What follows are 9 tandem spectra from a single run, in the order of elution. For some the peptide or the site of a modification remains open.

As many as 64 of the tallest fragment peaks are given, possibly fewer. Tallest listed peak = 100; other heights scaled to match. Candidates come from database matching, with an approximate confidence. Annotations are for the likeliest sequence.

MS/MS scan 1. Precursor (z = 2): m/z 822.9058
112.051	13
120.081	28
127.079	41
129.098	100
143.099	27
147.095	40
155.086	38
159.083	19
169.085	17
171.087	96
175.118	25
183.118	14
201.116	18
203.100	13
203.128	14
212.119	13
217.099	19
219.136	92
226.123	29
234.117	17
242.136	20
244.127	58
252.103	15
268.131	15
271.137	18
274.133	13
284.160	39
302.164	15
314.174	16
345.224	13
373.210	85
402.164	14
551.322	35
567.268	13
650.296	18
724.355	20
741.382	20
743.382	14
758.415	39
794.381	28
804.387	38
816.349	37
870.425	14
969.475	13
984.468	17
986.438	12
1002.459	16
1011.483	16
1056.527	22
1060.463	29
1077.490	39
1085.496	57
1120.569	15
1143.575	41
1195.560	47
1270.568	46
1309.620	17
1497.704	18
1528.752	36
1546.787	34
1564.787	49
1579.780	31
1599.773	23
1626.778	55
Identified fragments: 244.127: y2-H2O, 870.425: y6, 984.468: y7, 1195.560: y9, 1309.620: y10
Candidate peptides:
1. VVHNPNNWHWVDK 0.60
Observed mass: 1643.797 Da

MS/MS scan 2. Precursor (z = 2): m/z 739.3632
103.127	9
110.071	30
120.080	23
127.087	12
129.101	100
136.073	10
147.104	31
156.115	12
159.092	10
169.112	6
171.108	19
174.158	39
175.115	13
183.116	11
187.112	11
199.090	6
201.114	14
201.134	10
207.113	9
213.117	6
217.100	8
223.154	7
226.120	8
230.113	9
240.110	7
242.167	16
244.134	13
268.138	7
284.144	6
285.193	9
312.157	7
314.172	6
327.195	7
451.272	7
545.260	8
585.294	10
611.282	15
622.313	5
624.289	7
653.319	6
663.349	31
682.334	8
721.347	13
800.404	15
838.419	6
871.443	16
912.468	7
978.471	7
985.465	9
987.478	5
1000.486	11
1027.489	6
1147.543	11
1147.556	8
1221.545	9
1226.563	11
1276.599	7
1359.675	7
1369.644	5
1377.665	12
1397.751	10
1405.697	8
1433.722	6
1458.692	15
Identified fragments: 110.071: imm(H), 120.080: imm(F), 183.116: b2-H2O, 312.157: b3-H2O, 451.272: y3, 663.349: y5, 800.404: y6, 871.443: y7, 1000.486: y8, 1147.556: y9, 1276.599: y10
Candidate peptides:
1. VTEFEAHPDYIR picked at isotope +1 0.99
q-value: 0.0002 | Observed mass: 1476.712 Da (M+1 peak)

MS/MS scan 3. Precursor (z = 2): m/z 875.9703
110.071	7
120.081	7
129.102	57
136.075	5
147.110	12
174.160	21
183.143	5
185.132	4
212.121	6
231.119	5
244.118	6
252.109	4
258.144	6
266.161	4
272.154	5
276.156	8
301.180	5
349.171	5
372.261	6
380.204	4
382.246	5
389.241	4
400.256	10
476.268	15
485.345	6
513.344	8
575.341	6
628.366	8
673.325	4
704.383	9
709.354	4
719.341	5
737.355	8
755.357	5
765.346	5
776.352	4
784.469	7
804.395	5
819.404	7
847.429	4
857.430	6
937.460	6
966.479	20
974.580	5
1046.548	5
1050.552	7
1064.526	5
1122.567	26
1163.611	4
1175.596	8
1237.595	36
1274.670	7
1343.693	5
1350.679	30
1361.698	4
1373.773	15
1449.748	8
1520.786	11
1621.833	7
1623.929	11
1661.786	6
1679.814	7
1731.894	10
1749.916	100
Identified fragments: 120.081: imm(F), 129.102: y1-H2O, 258.144: y2-H2O, 276.156: y2, 372.261: a4, 382.246: b4-H2O, 389.241: y3, 400.256: b4, 476.268: y4, 485.345: a5, 513.344: b5, 575.341: y5, 628.366: b6, 704.383: y6, 819.404: y7, 966.479: y8, 1046.548: b10, 1122.567: y10, 1175.596: b11, 1237.595: y11, 1274.670: b12, 1343.693: b13-H2O, 1350.679: y12, 1361.698: b13, 1449.748: y13, 1520.786: y14, 1621.833: y15
Candidate peptides:
1. KTAVIDGVFDEVSLEK picked at isotope +1 0.99
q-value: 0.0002 | Observed mass: 1749.926 Da (M+1 peak)

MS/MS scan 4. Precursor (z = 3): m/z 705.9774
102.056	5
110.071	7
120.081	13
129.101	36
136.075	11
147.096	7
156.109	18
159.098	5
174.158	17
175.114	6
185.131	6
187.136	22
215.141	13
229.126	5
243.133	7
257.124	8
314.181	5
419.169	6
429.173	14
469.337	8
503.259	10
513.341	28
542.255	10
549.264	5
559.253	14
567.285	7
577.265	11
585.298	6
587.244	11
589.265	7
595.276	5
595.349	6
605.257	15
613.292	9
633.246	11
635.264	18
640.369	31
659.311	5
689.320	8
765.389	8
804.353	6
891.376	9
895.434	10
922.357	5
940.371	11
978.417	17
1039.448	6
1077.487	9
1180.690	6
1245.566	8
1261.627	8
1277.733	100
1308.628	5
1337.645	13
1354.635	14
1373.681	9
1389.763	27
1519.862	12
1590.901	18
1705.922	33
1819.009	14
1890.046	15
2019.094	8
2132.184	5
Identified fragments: 102.056: imm(E), 110.071: imm(H), 120.081: imm(F), 129.101: a2, 136.075: imm(Y), 257.124: y2, 429.173: y4, 542.255: y5, 689.320: y6, 804.353: y7, 891.376: y8, 922.357: b9-H2O, 940.371: b9, 978.417: y9, 1039.448: b10, 1077.487: y10
Candidate peptides:
1. GVM[+15.9949]GYTEDAVVSSDFLGDTH 0.90
Error: +0.0 ppm | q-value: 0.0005 | Observed mass: 2114.910 Da

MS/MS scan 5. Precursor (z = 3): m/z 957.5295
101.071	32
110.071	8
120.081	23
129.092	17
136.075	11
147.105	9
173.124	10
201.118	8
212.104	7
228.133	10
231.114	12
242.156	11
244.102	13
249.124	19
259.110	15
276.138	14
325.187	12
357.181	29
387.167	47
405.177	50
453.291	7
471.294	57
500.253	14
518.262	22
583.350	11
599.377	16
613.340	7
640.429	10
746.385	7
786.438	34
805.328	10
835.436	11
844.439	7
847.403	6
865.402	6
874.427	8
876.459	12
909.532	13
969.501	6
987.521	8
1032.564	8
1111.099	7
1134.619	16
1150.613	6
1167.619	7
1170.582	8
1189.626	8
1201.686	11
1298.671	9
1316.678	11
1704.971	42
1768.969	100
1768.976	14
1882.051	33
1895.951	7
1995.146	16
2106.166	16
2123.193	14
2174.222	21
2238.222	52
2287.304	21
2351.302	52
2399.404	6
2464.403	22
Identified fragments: 101.071: imm(Q), 120.081: imm(F), 212.104: int PN, 228.133: int NL, 249.124: a2, 259.110: b2-H2O, 325.187: int LPN, 387.167: b3-H2O, 405.177: b3, 471.294: y4, 500.253: b4-H2O, 518.262: b4, 613.340: b5-H2O, 874.427: b7, 969.501: b8-H2O, 987.521: b8, 1111.099: y19-NH3²⁺, 1298.671: y11-H2O, 1316.678: y11, 1704.971: y15-CH4SO, 1768.969: y15, 1882.051: y16, 1995.146: y17, 2106.166: y18-NH3, 2123.193: y18, 2174.222: y19-CH4SO, 2238.222: y19, 2287.304: y20-CH4SO, 2351.302: y20, 2464.403: y21
Candidate peptides:
1. EFQIIDQLLPNLKDEVM[+15.9949]NIKPVQK picked at isotope +2 0.90
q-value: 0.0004 | Observed mass: 2869.567 Da (M+2 peak)

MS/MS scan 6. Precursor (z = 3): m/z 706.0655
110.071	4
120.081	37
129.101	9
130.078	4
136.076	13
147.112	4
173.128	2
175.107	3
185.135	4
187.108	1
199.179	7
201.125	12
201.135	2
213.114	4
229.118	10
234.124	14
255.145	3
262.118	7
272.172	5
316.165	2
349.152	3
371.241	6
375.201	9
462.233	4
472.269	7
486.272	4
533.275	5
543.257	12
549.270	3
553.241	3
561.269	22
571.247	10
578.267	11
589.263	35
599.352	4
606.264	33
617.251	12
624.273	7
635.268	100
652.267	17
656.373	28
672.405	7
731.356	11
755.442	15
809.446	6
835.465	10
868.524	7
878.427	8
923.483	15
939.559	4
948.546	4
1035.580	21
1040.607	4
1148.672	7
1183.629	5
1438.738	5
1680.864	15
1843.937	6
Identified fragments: 136.076: imm(Y), 199.179: a2, 255.145: y2-NH3, 272.172: y2, 371.241: y3, 486.272: y4, 599.352: y5, 656.373: y6, 755.442: y7, 868.524: y8, 939.559: y9, 1040.607: y10
Candidate peptides:
1. LLYNAAINTTTALVGLDVPR picked at isotope +1 0.85
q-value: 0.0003 | Observed mass: 2115.175 Da (M+1 peak)

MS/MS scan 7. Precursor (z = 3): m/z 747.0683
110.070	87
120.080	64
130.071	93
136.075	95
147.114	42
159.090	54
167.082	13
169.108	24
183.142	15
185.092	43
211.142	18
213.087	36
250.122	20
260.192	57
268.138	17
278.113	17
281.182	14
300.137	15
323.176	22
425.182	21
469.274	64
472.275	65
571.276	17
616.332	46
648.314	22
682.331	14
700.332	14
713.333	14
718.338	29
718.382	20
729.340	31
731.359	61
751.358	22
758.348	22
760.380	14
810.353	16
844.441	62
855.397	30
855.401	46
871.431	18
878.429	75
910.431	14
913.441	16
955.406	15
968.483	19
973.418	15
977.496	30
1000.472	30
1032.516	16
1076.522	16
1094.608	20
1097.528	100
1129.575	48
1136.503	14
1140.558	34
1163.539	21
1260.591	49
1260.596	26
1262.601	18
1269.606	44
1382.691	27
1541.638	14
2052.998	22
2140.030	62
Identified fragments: 120.080: imm(F), 136.075: imm(Y), 147.114: y1, 250.122: a2, 278.113: b2, 425.182: b3, 648.314: y6, 718.382: y14-NH3²⁺, 844.441: y8, 1032.516: y10, 1129.575: y11
Candidate peptides:
1. NYFLFTPLLPSTPVGTVDEK picked at isotope +1 0.80
Observed mass: 2238.183 Da (M+1 peak)

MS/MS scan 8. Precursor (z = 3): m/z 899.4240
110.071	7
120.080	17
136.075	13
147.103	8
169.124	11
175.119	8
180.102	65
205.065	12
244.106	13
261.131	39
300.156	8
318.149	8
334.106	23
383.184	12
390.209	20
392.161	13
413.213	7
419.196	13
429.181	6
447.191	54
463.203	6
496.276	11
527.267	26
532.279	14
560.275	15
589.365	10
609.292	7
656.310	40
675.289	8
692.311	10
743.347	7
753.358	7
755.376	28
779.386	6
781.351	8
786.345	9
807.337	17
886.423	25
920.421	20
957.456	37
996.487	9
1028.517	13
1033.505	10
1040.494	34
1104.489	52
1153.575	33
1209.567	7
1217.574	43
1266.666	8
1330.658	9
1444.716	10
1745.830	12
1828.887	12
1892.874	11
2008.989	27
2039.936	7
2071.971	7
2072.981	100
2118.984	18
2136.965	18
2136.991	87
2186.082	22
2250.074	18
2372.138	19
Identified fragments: 110.071: imm(H), 120.080: imm(F), 175.119: y1, 300.156: int GEL, 318.149: b3, 334.106: int M[+15.9949]GE, 390.209: y4, 419.196: a4, 429.181: b4-H2O, 447.191: b4, 496.276: b5-CH4SO, 527.267: y5, 532.279: a5, 560.275: b5, 656.310: y6, 755.376: y7, 886.423: y8, 957.456: y9, 1892.874: y17, 2039.936: y18, 2118.984: y19-H2O, 2136.991: y19, 2250.074: y20
Candidate peptides:
1. IM[+15.9949]GELPFMATENIIM[+31.9898]AMVEHGASR 0.45
2. IM[+15.9949]GELPFM[+31.9898]ATENIIMAMVEHGASR 0.35
3. IMGELPFM[+31.9898]ATENIIM[+15.9949]AMVEHGASR 0.05
Observed mass: 2695.250 Da

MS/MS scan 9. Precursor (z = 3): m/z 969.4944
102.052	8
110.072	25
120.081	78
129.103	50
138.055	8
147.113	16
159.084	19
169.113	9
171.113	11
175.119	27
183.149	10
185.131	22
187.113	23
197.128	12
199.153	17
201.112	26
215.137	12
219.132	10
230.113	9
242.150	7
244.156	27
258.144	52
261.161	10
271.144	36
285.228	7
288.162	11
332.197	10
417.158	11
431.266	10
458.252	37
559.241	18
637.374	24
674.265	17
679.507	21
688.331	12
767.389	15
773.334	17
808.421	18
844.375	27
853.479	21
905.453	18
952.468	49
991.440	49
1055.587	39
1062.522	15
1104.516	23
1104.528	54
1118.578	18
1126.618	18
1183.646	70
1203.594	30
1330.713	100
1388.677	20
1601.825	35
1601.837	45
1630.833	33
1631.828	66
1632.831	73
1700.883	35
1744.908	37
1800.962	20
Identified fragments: 110.072: imm(H), 120.081: imm(F), 175.119: y1, 230.113: int GAT, 332.197: int AFL, 431.266: int VAFL, 559.241: b5, 674.265: b6, 773.334: b7, 844.375: b8, 853.479: y7, 991.440: b9, 1055.587: y9, 1104.516: b10, 1126.618: y10, 1183.646: y11, 1203.594: b11, 1330.713: y12, 1601.825: y15, 1700.883: y16
Candidate peptides:
1. DADKEDVAFLVVGDVFGATTHTDLVLR picked at isotope +3 0.90
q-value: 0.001 | Observed mass: 2905.461 Da (M+3 peak)

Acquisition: Digestion enzyme: trypsin.